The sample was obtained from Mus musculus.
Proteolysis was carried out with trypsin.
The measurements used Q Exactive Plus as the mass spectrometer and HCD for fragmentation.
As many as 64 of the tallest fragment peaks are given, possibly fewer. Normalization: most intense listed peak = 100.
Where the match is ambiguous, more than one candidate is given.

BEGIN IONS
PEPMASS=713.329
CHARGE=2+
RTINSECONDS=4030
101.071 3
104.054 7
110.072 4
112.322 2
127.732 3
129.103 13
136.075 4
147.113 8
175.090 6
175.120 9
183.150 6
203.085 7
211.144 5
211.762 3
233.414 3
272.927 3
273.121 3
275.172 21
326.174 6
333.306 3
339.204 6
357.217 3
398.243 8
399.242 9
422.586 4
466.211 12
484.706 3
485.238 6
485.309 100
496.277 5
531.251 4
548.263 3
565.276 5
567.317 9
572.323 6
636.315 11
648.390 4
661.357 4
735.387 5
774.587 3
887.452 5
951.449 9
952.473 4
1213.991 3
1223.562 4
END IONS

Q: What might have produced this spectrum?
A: MASGQSEVAVGM(ox)SR - confident

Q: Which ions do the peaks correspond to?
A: y1 at 175.120, y4 at 466.211, y5 at 565.276, y6 at 636.315, y7 at 735.387, y9 at 951.449, y12 at 1223.562, b2 at 203.085, y10-H2O²⁺ at 531.251, a2 at 175.090, int. SGQ at 273.121, imm Q at 101.071, imm M at 104.054

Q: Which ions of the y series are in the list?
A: y1, y4, y5, y6, y7, y9 and y12.